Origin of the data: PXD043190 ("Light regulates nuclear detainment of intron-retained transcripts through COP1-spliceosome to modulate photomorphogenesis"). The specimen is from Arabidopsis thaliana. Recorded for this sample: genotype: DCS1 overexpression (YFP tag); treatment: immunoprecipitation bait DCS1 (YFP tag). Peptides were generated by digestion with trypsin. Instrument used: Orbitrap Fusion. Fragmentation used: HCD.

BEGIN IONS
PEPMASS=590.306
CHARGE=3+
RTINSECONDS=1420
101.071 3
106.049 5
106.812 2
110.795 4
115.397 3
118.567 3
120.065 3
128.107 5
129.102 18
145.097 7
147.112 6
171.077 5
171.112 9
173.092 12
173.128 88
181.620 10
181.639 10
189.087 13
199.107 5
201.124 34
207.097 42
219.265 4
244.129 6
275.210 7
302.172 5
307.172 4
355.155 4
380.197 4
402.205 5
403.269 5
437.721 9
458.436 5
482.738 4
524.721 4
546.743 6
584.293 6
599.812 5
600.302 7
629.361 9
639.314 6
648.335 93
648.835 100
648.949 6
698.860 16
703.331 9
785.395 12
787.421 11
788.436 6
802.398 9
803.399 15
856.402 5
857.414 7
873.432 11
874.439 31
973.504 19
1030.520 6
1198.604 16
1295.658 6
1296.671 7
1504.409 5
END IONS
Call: TVTATPPANEASPEQKK [0.99]
Elemental formula: C75H125N21O28
Theoretical neutral mass: 1767.9003 Da
Share of listed intensity explained: 63%
Bond coverage: 11 of 16
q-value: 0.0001
Observed mass: 1767.896 Da
Fragment ions: 147.112 y1+, 275.210 y2+, 403.269 y3+, 629.361 y5+, 787.421 y7+, 1030.520 y9+, 1198.604 y11+, 599.812 y11++, 1295.658 y12+, 648.335 y12++, 698.860 y13++, 201.124 b2+, 302.172 b3+, 129.102 y1-H2O+, 803.399 b16-NH3++, 173.128 a2+, 145.097 internal TA-CO, 171.112 internal TP-CO, 173.092 internal TA, 199.107 internal TP, 380.197 internal PPAN, 101.071 Imm-Q, 648.835 y12++ iso1, 1296.671 y12+ iso1